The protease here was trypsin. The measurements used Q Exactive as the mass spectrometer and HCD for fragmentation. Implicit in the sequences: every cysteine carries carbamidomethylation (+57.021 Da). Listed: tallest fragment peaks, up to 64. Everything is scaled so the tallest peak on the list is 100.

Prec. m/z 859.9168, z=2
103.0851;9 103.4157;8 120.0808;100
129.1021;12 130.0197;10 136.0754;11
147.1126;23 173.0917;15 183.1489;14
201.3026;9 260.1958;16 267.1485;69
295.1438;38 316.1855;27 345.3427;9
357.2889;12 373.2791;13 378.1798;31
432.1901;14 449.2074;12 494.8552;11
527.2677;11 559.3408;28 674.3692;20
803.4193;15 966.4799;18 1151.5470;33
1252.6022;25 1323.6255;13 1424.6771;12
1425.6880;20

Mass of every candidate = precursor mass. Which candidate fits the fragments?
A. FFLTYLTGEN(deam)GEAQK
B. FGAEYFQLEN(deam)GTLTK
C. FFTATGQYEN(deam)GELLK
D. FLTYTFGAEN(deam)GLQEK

C

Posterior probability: 99%
Annotation:
| m/z | ion |
|---|---|
| 147.1126 | y1+ +K |
| 260.1958 | y2+ +L |
| 373.2791 | y3+ +L |
| 559.3408 | y5+ +GE |
| 674.3692 | y6+ +N(deam) |
| 803.4193 | y7+ +E |
| 966.4799 | y8+ +Y |
| 1151.5470 | y10+ +GQ |
| 1252.6022 | y11+ +T |
| 1323.6255 | y12+ +A |
| 1424.6771 | y13+ +T |
| 295.1438 | b2+ +FF |
| 129.1021 | y1-H2O+ |
| 378.1798 | b3-H2O+ |
| 267.1485 | a2+ |
| 173.0917 | int(TA) |
| 120.0808 | immonium F |
| 136.0754 | immonium Y |